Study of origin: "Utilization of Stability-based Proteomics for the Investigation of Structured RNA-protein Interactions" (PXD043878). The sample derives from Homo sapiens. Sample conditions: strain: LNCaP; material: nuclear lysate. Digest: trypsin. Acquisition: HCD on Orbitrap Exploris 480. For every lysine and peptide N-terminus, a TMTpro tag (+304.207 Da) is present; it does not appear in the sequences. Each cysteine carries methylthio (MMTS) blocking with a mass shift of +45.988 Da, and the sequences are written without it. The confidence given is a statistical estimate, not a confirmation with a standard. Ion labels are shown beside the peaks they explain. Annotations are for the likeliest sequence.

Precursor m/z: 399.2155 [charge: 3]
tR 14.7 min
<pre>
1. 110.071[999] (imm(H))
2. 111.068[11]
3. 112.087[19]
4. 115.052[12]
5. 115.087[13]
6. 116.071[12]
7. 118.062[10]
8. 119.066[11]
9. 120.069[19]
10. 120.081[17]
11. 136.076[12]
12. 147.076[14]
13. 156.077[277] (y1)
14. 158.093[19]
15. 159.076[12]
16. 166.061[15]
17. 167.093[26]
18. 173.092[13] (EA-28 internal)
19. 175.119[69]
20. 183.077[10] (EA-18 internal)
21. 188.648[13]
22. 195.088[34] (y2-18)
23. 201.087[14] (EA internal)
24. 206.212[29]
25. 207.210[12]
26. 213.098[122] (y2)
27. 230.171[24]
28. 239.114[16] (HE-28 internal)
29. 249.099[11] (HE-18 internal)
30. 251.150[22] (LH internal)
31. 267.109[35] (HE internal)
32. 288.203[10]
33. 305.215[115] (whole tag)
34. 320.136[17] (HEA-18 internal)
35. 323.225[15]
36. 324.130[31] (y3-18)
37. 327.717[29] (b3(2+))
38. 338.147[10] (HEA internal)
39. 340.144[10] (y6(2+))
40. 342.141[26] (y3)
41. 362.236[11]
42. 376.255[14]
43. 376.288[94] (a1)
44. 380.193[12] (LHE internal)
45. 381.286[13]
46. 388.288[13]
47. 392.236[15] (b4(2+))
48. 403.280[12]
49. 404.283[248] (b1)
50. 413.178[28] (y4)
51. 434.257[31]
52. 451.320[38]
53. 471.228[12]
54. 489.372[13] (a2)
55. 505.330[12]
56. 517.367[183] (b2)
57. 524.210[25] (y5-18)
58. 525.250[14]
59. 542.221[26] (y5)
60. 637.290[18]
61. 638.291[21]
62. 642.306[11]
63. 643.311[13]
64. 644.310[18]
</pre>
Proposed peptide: VLHEAEGH (confidence 0.99)
Modifications: only the fixed ones
Elemental formula: C46[13C]7H83N13[15N]2O16
Theoretical neutral mass: 1194.6318 Da
Precursor mass error: -5.9 ppm
Matched intensity: 79%
Backbone bonds with an ion: 7 of 7
Protein match: Small nuclear ribonucleoprotein Sm D3 (SNRPD3, P62318)
Precursor neutral mass: 1194.625 Da